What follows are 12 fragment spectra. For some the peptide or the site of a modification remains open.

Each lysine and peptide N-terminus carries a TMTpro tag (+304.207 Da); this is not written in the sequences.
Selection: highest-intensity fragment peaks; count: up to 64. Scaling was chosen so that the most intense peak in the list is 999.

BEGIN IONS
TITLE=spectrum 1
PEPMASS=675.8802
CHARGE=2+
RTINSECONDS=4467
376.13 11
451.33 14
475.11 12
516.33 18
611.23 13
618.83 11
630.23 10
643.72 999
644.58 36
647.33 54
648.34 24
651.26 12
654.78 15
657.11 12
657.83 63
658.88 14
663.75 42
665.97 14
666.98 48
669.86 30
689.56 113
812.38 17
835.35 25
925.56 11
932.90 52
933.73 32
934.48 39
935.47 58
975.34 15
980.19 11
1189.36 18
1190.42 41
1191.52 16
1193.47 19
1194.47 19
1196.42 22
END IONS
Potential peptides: {"AVNM(+15.99)VPFPR": "uncertain, 40%"}
Matched peaks: 835.35 = b5, 666.98 = precursor-H2O^2

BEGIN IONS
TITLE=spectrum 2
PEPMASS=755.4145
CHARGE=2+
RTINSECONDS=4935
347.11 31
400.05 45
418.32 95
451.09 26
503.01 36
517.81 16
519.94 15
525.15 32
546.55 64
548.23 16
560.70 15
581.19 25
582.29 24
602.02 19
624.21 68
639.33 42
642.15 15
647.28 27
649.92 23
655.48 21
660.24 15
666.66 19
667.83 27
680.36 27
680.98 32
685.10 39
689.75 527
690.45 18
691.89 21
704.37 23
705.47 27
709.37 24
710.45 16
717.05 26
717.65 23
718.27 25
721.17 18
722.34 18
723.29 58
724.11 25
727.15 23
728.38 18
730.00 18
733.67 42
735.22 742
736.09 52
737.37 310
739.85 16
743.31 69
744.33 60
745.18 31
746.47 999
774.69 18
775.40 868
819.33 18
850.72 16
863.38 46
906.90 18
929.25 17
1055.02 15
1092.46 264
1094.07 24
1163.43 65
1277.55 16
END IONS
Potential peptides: {"IQTQPGYANTL": "secure, 99%"}
Modifications: only the fixed ones
Precursor mass error: -1.0 ppm
Order taken from the database: Q2-T3, P5-G6, Y7-A8, N9-L11
Matched peaks: 347.11 = y3, 581.19 = y5, 735.22 = y7, 863.38 = y8, 418.32 = b1, 647.28 = b3, 775.40 = b4, 1163.43 = b8, 1092.46 = y10 or b7, 746.47 = precursor-H2O^2, 736.09 = y7 iso1

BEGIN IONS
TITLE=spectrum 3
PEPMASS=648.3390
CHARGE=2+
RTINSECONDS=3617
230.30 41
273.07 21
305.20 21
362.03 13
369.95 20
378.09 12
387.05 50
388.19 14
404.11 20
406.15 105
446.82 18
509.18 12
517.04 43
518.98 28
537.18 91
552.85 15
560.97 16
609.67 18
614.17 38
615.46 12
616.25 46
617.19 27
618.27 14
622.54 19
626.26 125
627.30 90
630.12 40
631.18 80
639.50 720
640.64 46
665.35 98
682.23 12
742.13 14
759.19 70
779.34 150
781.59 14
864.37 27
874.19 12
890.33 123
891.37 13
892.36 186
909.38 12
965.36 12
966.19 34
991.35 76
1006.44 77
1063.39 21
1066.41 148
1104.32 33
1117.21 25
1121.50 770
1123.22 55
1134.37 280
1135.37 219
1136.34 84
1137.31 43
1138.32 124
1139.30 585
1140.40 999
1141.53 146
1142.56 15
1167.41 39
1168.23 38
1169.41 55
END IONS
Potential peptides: {"TMQNLNDR": "secure, 99%"}
Modifications: only the fixed ones
Precursor mass error: +0.8 ppm
Order taken from the database: none
Matched peaks: 404.11 = y3, 517.04 = y4, 631.18 = y5, 759.19 = y6, 890.33 = y7, 406.15 = b1, 537.18 = b2, 665.35 = b3, 779.34 = b4, 892.36 = b5, 1006.44 = b6, 1121.50 = b7, 273.07 = y2-NH3, 387.05 = y3-NH3, 614.17 = y5-NH3, 864.37 = a5, 639.50 = precursor-H2O^2, 388.19 = y3-NH3 iso1, 891.37 = y7 iso1

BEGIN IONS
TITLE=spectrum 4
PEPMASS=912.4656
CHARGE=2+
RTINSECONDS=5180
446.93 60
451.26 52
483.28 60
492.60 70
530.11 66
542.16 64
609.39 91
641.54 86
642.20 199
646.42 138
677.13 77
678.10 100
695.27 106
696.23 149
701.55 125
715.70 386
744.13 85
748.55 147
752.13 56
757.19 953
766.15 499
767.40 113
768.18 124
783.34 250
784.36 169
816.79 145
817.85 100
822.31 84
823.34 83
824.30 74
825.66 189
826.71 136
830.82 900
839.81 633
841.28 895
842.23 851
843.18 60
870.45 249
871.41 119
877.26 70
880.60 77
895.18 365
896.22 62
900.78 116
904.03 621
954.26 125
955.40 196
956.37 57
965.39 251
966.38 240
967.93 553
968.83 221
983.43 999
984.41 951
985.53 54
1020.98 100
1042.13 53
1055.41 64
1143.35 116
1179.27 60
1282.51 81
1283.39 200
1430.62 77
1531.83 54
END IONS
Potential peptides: {"NLNHSLPSDFTFQ": "secure, 99%"}
Modifications: only the fixed ones
Precursor mass error: -0.4 ppm
Order taken from the database: N1-N3, S8-D9, F10-F12
Matched peaks: 542.16 = y4, 744.13 = y6, 841.28 = y7, 954.26 = y8, 646.42 = b3, 783.34 = b4, 870.45 = b5, 983.43 = b6, 1282.51 = b9, 839.81 = b12^2, 965.39 = b6-H2O, 766.15 = b11^2 or b4-NH3, 871.41 = b5 iso1

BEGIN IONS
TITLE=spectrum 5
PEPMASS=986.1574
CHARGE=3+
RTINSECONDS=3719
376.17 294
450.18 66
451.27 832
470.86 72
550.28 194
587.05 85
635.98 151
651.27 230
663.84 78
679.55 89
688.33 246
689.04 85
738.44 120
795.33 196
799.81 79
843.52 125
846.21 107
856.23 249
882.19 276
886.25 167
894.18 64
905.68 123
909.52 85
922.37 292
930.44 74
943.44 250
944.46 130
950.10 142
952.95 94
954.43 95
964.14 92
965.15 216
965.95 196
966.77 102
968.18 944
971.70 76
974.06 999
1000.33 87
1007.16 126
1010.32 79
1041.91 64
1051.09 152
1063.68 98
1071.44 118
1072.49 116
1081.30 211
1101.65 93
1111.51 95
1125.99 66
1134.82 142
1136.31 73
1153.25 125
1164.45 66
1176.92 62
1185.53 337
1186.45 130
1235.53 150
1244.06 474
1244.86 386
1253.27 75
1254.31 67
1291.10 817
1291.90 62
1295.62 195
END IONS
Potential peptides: {"APNTPASGANGDGS(-18.01)M(+15.99)SQTQSGSTVK": "uncertain, 45%", "APNTPASGANGDGSM(+15.99)S(-18.01)QTQSGSTVK": "outside chance, 25%", "APNTPASGANGD(-18.01)GSM(+15.99)SQTQSGSTVK": "outside chance, 10%"}
Same sequence; the site is what is uncertain.
Matched peaks for the first candidate: 451.27 = y1, 550.28 = y2, 651.27 = y3, 738.44 = y4, 795.33 = y5, 1111.51 = y8, 663.84 = y10^2, 886.25 = y15^2, 1051.09 = y19^2, 1134.82 = y21^2, 1291.10 = y24^2, 376.17 = b1, 688.33 = b4, 1000.33 = b8, 1071.44 = b9, 679.55 = b12^2, 974.06 = b18^2, 1081.30 = b20^2, 1041.91 = y19-H2O^2, 1125.99 = y21-H2O^2, 943.44 = b7 or y16^2, 1185.53 = b10 or y22^2

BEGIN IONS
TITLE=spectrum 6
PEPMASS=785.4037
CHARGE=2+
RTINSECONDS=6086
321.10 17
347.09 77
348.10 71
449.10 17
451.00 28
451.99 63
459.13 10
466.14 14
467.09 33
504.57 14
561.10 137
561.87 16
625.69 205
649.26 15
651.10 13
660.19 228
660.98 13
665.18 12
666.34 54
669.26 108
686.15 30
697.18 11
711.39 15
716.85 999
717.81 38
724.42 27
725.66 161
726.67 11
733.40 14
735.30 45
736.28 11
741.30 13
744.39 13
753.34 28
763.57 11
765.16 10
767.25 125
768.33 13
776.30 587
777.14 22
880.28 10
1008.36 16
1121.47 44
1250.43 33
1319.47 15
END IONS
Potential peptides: {"ADLEM(+15.99)QIESLT": "probable, 90%"}
Modifications: oxidation on M5
Precursor mass error: +0.0 ppm
Order taken from the database: A1-I7, S9-T11
Matched peaks: 1121.47 = b7, 1250.43 = b8, 776.30 = precursor-H2O^2

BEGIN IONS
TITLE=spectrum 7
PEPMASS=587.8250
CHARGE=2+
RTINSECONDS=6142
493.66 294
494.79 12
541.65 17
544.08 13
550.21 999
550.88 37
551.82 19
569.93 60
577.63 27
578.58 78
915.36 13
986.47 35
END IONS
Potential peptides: {"TSFFQALG": "favoured, 75%"}
Matched peaks: 915.36 = b5, 986.47 = b6, 493.66 = b2 or b6^2

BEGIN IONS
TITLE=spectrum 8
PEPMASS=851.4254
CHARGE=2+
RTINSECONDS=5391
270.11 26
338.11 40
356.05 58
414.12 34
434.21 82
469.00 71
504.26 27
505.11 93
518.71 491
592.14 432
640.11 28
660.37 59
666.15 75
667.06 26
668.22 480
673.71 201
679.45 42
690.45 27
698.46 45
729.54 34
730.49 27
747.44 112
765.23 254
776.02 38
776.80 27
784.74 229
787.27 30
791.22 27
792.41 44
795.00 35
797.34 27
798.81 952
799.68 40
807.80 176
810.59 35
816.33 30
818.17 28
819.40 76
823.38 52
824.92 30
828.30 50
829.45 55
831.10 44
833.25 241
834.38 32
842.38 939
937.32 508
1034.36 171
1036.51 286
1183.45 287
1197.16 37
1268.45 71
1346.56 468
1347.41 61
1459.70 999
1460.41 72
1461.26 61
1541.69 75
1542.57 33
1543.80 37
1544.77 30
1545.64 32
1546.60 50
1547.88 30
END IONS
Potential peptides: {"EAYPGDVFYLHS": "secure, 99%"}
Modifications: only the fixed ones
Precursor mass error: -0.5 ppm
Order taken from the database: G5-V7
Matched peaks: 356.05 = y3, 666.15 = y5, 937.32 = y8, 1034.36 = y9, 1268.45 = y11, 434.21 = b1, 505.11 = b2, 668.22 = b3, 1036.51 = b7, 1183.45 = b8, 1346.56 = b9, 1459.70 = b10, 798.81 = b11^2, 338.11 = y3-H2O, 747.44 = b4-H2O or y6-H2O, 765.23 = y6 or b4, 842.38 = precursor-H2O^2, 667.06 = y5 iso1, 1347.41 = b9 iso1

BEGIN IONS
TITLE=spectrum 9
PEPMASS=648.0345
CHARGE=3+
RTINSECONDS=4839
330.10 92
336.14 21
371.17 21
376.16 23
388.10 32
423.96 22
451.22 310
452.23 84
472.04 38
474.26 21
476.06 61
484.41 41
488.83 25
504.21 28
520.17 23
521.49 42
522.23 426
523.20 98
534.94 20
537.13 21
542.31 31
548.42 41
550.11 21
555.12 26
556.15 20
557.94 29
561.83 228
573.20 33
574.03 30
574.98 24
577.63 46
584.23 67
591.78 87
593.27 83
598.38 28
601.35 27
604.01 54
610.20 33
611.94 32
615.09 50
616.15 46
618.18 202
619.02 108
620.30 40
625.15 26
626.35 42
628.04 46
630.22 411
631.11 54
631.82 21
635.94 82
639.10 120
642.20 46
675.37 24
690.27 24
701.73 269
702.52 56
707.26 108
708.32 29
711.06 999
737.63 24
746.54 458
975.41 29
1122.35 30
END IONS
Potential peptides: {"LEGNEQFINAAK": "secure, 99%"}
Modifications: only the fixed ones
Precursor mass error: -0.0 ppm
Order taken from the database: L1-E5
Matched peaks: 451.22 = y1, 522.23 = y2, 593.27 = y3, 707.26 = y4, 548.42 = y7^2, 975.41 = b6, 561.83 = b7^2, 618.18 = b8^2, 711.06 = b10^2, 746.54 = b11^2, 504.21 = y2-H2O, 701.73 = b10-H2O^2, 452.23 = y1 iso1, 523.20 = y2 iso1, 708.32 = y4 iso1

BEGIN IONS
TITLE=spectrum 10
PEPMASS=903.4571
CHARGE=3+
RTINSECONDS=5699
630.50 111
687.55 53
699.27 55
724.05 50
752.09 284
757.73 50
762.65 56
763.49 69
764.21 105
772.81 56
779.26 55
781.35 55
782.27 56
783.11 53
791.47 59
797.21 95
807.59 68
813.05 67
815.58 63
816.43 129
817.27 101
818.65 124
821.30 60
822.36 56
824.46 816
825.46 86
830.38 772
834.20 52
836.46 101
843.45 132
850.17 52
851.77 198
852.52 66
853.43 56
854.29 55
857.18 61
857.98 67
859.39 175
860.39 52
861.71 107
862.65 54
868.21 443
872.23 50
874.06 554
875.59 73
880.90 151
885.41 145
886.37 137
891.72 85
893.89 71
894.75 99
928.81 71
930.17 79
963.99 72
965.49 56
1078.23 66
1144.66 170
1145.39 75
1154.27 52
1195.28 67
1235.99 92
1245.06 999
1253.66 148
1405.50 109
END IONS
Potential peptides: {"LVQDVANNTNEEAGDGTTTATVLA": "uncertain, 60%"}
Matched peaks: 859.39 = b5, 630.50 = b9^2, 752.09 = b11^2, 851.77 = b13^2, 1253.66 = b22^2, 1144.66 = b20-H2O^2, 816.43 = b12^2 or y9-H2O, 880.90 = b14^2 or y18-H2O^2, 860.39 = b5 iso1

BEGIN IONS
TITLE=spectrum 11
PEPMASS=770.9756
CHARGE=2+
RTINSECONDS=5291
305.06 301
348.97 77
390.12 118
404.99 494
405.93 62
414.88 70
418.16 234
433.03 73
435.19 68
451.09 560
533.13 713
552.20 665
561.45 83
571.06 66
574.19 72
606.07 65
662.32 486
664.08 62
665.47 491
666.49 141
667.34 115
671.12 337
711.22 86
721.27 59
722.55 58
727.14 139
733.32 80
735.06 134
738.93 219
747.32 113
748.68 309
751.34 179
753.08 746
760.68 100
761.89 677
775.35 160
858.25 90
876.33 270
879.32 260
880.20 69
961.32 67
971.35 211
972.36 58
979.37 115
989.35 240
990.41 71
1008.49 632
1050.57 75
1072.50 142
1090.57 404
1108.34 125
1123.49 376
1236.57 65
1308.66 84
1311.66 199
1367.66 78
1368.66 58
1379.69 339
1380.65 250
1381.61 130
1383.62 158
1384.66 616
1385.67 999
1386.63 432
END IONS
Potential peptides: {"LDELTLTK": "secure, 99%"}
Modifications: only the fixed ones
Precursor mass error: -0.2 ppm
Order taken from the database: none
Matched peaks: 451.09 = y1, 552.20 = y2, 665.47 = y3, 879.32 = y5, 1008.49 = y6, 1123.49 = y7, 418.16 = b1, 533.13 = b2, 662.32 = b3, 775.35 = b4, 876.33 = b5, 989.35 = b6, 1090.57 = b7, 433.03 = y1-H2O, 858.25 = b5-H2O, 971.35 = b6-H2O, 1072.50 = b7-H2O, 390.12 = a1, 747.32 = a4, 961.32 = a6, 761.89 = precursor-H2O^2, 666.49 = y3 iso1, 880.20 = y5 iso1, 972.36 = b6-H2O iso1

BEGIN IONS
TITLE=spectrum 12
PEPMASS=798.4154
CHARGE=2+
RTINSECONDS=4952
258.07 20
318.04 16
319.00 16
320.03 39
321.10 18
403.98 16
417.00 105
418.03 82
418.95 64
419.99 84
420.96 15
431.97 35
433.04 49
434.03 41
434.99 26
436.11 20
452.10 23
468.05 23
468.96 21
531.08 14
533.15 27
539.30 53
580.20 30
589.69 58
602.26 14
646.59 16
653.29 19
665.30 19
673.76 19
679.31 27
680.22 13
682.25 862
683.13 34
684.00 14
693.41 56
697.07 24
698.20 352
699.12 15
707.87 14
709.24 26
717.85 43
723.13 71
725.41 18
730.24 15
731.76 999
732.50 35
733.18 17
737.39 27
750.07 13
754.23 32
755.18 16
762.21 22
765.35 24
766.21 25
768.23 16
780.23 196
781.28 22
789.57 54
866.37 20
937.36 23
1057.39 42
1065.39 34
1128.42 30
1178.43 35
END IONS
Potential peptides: {"YAPTEAQLNAVD": "probable, 90%"}
Modifications: only the fixed ones
Precursor mass error: -0.1 ppm
Order taken from the database: P3-T4, N9-D12
Matched peaks: 418.03 = y4, 1057.39 = y10, 1128.42 = y11, 468.05 = b1, 539.30 = b2, 737.39 = b4, 866.37 = b5, 937.36 = b6, 1065.39 = b7, 1178.43 = b8, 709.24 = a4

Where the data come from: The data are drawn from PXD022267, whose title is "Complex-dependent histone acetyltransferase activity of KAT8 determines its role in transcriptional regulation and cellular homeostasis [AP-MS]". The sample derives from Homo sapiens. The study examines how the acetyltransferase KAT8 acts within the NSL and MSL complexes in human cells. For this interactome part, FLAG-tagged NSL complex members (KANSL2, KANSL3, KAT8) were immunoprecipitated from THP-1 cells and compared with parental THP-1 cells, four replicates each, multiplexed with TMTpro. The sample: strain: THP-1; material: cells, anti-FLAG immunoprecipitate; treatment: anti-FLAG pull-down; mixed bait: parental, FLAG-KANSL2, FLAG-KANSL3, FLAG-KAT8. The digesting enzyme was trypsin. Spectra were recorded on Orbitrap Fusion Lumos using CID fragmentation. Expect fragment mass errors of up to 0.5 m/z.